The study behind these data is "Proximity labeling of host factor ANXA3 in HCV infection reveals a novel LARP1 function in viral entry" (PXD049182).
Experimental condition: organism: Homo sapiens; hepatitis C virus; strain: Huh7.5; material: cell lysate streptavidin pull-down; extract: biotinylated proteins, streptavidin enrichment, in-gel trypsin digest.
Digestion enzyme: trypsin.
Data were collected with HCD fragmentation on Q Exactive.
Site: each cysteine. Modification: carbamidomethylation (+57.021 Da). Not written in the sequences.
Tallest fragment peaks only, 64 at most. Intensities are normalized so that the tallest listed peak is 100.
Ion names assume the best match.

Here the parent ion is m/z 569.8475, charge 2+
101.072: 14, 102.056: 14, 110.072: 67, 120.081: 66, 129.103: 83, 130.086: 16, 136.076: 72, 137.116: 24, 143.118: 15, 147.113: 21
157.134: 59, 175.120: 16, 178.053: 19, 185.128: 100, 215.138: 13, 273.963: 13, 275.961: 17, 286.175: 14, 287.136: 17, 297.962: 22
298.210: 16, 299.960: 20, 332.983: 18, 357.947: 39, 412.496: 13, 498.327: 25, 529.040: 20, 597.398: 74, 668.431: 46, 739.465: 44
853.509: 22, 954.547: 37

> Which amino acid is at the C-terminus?
R, arginine.

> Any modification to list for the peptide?
Yes, a heavy SILAC label on R11.

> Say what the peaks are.
298.210 [y2 +LR[Label:13C(6)15N(4)]], 498.327 [y4 +TV], 597.398 [y5 +V], 668.431 [y6 +A], 739.465 [y7 +A], 853.509 [y8 +N], 185.128 [b2 +LA], 286.175 [b3 +T], 157.134 [a2], 287.136 [internal ATN]

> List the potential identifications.
LATNAAVTVLR[Label:13C(6)15N(4)] (99%)